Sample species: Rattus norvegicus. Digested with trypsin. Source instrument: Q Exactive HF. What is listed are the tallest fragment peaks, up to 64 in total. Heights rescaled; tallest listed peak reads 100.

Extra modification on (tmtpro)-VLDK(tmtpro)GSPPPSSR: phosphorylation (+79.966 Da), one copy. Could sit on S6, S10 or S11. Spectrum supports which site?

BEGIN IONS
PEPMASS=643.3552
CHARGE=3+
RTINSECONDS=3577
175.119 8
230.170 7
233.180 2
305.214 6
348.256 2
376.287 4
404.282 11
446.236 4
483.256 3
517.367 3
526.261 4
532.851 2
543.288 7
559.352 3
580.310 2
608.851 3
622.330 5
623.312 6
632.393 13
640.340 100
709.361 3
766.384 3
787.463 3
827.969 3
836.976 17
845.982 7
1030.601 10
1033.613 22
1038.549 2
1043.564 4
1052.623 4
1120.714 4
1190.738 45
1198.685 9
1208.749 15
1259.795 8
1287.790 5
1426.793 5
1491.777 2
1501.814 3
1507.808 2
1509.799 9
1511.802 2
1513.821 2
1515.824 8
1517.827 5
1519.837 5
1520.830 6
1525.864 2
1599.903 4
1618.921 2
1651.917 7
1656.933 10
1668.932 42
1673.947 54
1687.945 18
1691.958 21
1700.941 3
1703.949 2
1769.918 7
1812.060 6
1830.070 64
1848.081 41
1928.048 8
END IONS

Judged by y4 at 446.236, y5 at 543.288 and y6 at 640.340, the fit is to S6 and not to S10. The assignment to S6 agrees with y4 at 446.236, y5 at 543.288 and y6 at 640.340, while the assignment to S11 does not. Site: S6. Peptide: (tmtpro)-VLDK(tmtpro)GS(ph)PPPSSR.

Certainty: confident, 99%
Interpreted peaks: 175.119: y1, 305.214: cleaved tag, 376.287: a1, 404.282: b1, 446.236: y4, 517.367: b2, 526.261: y5-NH3, 532.851: b4^2, 543.288: y5, 622.330: y6-H2O, 623.312: y6-NH3, 632.393: b3, 640.340: y6, 709.361: y7-H3PO4, 766.384: y8-H3PO4, 1190.738: b6-H3PO4, 1198.685: y9-H3PO4, 1287.790: b7-H3PO4, 1426.793: y11-H3PO4, 1928.048: precursor